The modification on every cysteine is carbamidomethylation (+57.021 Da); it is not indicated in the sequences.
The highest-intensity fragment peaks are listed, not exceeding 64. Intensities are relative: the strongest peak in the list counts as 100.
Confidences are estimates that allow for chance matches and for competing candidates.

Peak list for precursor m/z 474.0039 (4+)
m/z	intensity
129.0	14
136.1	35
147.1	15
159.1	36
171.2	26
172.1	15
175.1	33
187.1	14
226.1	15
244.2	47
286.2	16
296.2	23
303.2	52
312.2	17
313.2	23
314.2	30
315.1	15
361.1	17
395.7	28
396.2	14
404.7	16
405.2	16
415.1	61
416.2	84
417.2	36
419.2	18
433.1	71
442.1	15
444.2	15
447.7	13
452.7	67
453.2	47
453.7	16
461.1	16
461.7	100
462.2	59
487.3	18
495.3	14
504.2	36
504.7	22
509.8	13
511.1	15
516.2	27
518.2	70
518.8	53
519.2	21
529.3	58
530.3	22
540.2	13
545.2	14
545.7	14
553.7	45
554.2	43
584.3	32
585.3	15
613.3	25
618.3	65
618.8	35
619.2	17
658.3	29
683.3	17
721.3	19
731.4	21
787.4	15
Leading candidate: GREIQHSNLAEELLQR
Probability: 0.99
Competing matches: none
Calculated mass: 1891.9864 Da
Precursor error: +0.0 ppm
Matched intensity: 37%
From protein: Translation initiation factor IF-3 (infC, Q117J9)
Neutral mass: 1891.986 Da
Matched peaks: 175.1: y1, 303.2: y2, 416.2: y3, 529.3: y4, 658.3: y5, 787.4: y6, 584.3: b5, 721.3: b6, 361.1: b6^2+, 404.7: b7^2+, 461.7: b8^2+, 518.2: b9^2+, 553.7: b10^2+, 618.3: b11^2+, 683.3: b12^2+, 286.2: y2-NH3, 530.3: y4 isotope, 585.3: b5 isotope

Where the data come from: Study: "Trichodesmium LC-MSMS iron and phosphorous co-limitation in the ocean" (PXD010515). Taxonomy: Trichodesmium erythraeum IMS101. Conditions of this sample: strain: IMS101. Proteins were digested with trypsin. Instrument of acquisition: Orbitrap Fusion. Expect fragment mass errors of up to 0.5 m/z.